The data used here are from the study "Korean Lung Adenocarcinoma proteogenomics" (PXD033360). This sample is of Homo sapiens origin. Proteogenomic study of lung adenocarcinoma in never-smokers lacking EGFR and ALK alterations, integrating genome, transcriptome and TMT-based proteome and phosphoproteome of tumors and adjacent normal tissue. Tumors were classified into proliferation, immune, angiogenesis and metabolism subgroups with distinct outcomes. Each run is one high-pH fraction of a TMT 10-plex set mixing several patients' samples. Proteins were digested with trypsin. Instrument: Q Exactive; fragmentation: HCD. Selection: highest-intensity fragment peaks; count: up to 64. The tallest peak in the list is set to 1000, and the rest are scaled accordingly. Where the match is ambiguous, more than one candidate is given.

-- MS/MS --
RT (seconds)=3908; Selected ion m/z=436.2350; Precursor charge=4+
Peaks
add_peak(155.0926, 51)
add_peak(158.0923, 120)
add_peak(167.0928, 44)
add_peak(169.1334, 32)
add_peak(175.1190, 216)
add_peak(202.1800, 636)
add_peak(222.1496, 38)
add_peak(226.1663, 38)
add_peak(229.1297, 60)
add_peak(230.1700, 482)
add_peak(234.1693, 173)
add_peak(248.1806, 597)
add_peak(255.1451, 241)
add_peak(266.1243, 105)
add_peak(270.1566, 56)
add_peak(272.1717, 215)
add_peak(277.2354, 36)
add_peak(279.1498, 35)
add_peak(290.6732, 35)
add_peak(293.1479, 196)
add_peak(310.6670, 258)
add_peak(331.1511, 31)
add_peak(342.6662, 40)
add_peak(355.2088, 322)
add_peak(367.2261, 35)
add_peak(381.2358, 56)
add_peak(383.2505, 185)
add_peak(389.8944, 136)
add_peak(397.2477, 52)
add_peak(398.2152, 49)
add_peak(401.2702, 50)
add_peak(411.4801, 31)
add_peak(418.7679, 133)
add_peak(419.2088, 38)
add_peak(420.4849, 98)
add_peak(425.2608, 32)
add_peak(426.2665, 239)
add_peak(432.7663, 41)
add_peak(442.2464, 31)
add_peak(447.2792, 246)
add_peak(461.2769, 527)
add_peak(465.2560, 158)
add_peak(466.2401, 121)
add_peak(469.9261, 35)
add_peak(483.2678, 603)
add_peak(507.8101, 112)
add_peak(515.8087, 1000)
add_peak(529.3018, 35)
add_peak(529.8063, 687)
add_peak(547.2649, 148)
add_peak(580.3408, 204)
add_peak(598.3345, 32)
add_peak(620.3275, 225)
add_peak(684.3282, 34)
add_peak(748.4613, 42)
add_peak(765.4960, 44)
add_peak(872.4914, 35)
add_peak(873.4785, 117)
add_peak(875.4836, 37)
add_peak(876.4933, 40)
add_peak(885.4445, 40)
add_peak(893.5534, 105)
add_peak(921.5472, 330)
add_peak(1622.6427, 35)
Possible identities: {"(+229.16)-GRPGPVAGHHQM(+15.99)PR": "secure"}
Modified residues: a TMT 6/10/11-plex tag on the N-terminus and oxidation on M12 | Elemental formula: C71[13C]4H121N26[15N]O19S | Calculated monoisotopic mass: 1740.9157 Da | Cleavages seen: 9 of 13 | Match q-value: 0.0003
Fragment annotation: 158.0923 [y1-17], 175.1190 [y1], 222.1496 [b2^2+], 230.1700 [intact tag], 255.1451 [y2-17], 266.1243 [AGH internal], 272.1717 [y2], 290.6732 [b4-17^2+], 310.6670 [y5-64^2+], 342.6662 [y5^2+], 355.2088 [y3-64], 397.2477 [b6^2+], 419.2088 [y3], 426.2665 [b2-17], 432.7663 [b7^2+], 461.2769 [b8^2+], 483.2678 [y4-64], 529.8063 [b9^2+], 547.2649 [y4], 580.3408 [b4-17], 598.3345 [b10^2+], 620.3275 [y5-64], 684.3282 [y5], 885.4445 [y8-64], 893.5534 [a8], 921.5472 [b8]